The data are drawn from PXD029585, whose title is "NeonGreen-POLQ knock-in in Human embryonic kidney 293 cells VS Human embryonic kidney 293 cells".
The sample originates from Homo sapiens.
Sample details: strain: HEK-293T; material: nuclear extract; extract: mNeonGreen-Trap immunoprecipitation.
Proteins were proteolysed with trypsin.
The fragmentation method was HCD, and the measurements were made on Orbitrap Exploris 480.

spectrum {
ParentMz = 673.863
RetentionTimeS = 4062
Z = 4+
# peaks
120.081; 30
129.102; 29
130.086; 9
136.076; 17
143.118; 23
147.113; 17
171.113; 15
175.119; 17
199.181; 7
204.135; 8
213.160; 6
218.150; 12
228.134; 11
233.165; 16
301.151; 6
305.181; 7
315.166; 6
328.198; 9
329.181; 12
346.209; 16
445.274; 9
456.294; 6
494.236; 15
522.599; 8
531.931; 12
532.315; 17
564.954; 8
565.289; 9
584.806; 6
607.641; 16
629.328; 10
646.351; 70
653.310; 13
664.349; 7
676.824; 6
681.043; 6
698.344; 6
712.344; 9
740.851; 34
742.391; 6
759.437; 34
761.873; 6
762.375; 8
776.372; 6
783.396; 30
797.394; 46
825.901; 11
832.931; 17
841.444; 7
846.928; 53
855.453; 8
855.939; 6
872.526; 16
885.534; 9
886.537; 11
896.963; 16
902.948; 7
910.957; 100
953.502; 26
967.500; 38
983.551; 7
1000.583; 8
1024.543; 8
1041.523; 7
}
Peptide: AVVHMDERREEQIVQLLNSVQAK (prob. 99%)
Modifications: none | Share of listed intensity explained: 68% | Cleavages seen: 14 of 22 | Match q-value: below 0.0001 | Species: Homo sapiens | Precursor neutral mass: 2691.423 Da | Order not shown by the fragments: A1-V2, V3-D6, E7-E11
Interpreted peaks: 147.11 [y1] | 218.15 [y2] | 346.21 [y3] | 445.27 [y4] | 532.32 [y5] | 646.35 [y6] | 759.44 [y7] | 872.53 [y8] | 1000.58 [y9] | 841.44 [y21 3+] | 171.11 [b2] | 653.31 [b6] | 676.82 [b11 2+] | 740.85 [b12 2+] | 494.24 [b12 3+] | 797.39 [b13 2+] | 531.93 [b13 3+] | 846.93 [b14 2+] | 564.95 [b14 3+] | 910.96 [b15 2+] | 607.64 [b15 3+] | 967.50 [b16 2+] | 129.10 [y1-H2O] | 130.09 [y1-NH3] | 328.20 [y3-H2O] | 329.18 [y3-NH3] | 629.33 [y6-NH3] | 315.17 [y6-NH3 2+] | 983.55 [y9-NH3] | 143.12 [a2] | 213.16 [int(IV)] | 228.13 [int(VQ)] | 301.15 [int(NSV)] | 565.29 [b14 3+ 13C]